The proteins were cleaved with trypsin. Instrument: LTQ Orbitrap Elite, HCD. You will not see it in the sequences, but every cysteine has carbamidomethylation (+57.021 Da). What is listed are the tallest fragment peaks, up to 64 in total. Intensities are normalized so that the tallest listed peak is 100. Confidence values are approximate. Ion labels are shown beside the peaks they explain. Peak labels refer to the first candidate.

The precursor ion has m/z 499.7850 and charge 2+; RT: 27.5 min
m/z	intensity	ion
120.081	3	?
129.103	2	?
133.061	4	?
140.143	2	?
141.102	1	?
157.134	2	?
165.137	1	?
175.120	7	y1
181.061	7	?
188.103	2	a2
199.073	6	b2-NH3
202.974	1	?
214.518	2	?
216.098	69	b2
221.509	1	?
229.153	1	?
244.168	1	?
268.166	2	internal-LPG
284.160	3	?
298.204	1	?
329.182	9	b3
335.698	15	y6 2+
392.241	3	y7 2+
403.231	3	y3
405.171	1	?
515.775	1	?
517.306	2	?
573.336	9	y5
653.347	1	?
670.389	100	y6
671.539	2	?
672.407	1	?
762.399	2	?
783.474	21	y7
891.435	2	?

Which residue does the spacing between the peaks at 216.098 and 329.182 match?
The difference is 113.084, which corresponds to leucine or isoleucine (L/I), residue mass 113.084.

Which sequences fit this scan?
1. SQLPGIVER	confident

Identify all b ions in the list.
b2 and b3.